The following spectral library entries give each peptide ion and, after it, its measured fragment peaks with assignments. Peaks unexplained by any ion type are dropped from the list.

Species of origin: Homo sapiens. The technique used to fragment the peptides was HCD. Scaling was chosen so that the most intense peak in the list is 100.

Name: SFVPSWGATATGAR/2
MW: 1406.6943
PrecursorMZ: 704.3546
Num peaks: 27
120.081 19 immonium F
157.097 10 PS-CO internal
159.092 12 immonium W
175.119 8 y1
185.092 16 PS internal
197.130 3 VP internal
207.113 52 a2
235.108 81 b2
303.179 3 y3
334.177 7 b3
353.161 7 PSW-H2O internal
371.170 5 PSW internal
404.226 5 y4
437.217 4 y9-NH3 2+
445.728 4 y9 2+
475.263 6 y5
499.232 2 PSWGA internal
528.765 6 y11-H2O 2+
537.770 65 y11 2+
576.313 12 y6
587.304 10 y12 2+
647.346 10 y7
890.449 25 y9
977.480 26 y10
1057.514 3 y11-NH3
1074.533 100 y11
1173.600 4 y12
Conf.: 0.99